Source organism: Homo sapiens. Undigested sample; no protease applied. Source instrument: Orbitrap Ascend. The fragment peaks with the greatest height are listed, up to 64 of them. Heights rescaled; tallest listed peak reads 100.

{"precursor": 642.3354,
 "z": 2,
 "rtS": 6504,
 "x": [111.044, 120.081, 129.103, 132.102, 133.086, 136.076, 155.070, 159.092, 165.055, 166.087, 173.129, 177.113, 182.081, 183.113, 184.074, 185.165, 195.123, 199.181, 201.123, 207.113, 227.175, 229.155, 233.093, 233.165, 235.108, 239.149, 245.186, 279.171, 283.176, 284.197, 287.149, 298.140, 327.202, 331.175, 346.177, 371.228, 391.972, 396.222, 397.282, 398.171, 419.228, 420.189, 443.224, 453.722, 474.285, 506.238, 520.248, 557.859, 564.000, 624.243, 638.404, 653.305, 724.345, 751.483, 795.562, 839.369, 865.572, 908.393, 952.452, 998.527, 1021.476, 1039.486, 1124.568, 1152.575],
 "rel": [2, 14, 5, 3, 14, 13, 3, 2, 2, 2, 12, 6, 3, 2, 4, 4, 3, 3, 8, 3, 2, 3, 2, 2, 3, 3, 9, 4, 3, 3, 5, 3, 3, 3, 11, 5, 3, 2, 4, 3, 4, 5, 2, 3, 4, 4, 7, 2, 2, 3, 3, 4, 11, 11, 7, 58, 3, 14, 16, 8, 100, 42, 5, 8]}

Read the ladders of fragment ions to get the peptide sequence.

With m/z 642.3354 and charge 2+, the precursor has a neutral mass of 1282.656 Da.

b-ion ladder, read starting at the N-terminus, from a single proton (1.007):
b(n) 506.238: +505.231 = a gap, left open
b(n) 653.305: +147.067 = F
b(n) 724.345: +71.040 = A
b(n) 839.369: +115.024 = D
b(n) 952.452: +113.083 = L/I
b(n) 1039.486: +87.034 = S
b(n) 1152.575: +113.089 = L/I
Gap between the last b ion and the whole peptide (MH+, less water): 113.08 = L/I

Result: [505.231 Da]FADLSLL, incomplete where a mass is shown. Mass does not tell L from I, so L stands for either.

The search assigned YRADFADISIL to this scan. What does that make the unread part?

YRAD weighs 505.228, for the gap of 505.231.
Peptide mass: 1282.656 Da (calculated).

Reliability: 0.99
Matched peaks:
132.102: y1
245.186: y2
506.238: b4
653.305: b5
724.345: b6
839.369: b7
420.189: b7++
952.452: b8
1039.486: b9
520.248: b9++
1152.575: b10
227.175: y2-H2O
1021.476: b9-H2O
1124.568: a10
173.129: internal IS-CO
183.113: internal IS-H2O
201.123: internal IS
120.081: imm. F
136.076: imm. Y